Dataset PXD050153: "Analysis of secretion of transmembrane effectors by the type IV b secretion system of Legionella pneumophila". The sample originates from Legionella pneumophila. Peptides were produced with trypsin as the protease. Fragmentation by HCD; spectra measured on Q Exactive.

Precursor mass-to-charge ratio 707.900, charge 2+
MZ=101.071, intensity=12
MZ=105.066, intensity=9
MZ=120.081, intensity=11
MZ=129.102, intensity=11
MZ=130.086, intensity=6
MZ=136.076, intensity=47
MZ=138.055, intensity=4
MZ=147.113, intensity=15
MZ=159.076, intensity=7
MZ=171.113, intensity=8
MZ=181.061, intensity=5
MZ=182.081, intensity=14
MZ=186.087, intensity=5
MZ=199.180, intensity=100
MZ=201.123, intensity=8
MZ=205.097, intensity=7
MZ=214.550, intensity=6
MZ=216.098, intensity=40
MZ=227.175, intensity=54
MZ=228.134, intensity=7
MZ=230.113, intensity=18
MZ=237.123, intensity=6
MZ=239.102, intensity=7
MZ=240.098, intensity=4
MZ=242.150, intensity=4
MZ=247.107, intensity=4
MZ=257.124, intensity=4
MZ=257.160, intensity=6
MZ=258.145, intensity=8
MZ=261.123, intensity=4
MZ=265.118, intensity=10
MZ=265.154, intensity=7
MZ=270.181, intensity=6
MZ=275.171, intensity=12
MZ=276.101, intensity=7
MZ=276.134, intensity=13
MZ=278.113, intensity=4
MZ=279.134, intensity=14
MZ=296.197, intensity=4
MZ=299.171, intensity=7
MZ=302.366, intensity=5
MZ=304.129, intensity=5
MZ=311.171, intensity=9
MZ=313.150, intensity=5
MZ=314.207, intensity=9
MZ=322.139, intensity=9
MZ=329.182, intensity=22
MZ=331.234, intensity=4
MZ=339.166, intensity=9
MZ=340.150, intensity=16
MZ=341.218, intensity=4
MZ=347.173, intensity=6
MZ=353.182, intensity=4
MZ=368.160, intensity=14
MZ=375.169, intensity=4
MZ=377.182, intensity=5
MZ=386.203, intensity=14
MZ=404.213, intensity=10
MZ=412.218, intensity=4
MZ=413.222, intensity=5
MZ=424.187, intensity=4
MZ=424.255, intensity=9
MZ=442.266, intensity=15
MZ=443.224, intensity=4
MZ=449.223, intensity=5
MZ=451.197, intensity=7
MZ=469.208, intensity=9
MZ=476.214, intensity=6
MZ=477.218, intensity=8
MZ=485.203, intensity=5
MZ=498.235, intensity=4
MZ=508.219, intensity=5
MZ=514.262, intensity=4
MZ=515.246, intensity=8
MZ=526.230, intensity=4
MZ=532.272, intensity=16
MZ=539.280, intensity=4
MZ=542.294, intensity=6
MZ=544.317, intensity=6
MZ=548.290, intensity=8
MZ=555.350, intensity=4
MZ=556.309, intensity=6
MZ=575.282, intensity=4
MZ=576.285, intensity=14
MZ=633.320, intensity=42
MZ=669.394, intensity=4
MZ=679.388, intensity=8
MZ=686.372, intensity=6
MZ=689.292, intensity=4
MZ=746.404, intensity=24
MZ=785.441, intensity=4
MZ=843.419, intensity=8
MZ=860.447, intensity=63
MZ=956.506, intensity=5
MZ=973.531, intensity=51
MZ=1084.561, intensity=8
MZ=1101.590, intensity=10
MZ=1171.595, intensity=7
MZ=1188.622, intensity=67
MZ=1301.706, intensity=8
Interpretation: ILSQLNLTQEQK (0.99)
Theoretical neutral mass: 1413.7827 Da
Cleavages seen: 11 of 11
Neutral mass: 1413.785 Da
Order not shown by the fragments: none
Identified fragments: 101.07 immonium Q | 129.10 y1-H2O | 130.09 y1-NH3 | 147.11 y1 | 199.18 a2 | 201.12 int(LS) | 216.10 int(SQ) | 227.18 b2 | 228.13 int(LN) | 230.11 int(TQ) | 242.15 int(QL) | 257.16 y2-H2O | 258.15 y2-NH3 | 275.17 y2 | 296.20 b3-H2O | 311.17 int(LSQ-H2O) | 314.21 b3 | 329.18 int(LSQ) | 341.22 int(LNL) | 386.20 y3-H2O | 404.21 y3 | 424.26 b4-H2O | 442.27 b4 | 443.22 int(SQLN) | 514.26 y4-H2O | 515.25 y4-NH3 | 532.27 y4 | 542.29 y9-H2O^2 | 555.35 b5 | 633.32 y5 | 669.39 b6 | 746.40 y6 | 843.42 y7-NH3 | 860.45 y7 | 956.51 y8-NH3 | 973.53 y8 | 1084.56 y9-NH3 | 1101.59 y9 | 1171.60 y10-NH3 | 1188.62 y10 | 1301.71 y11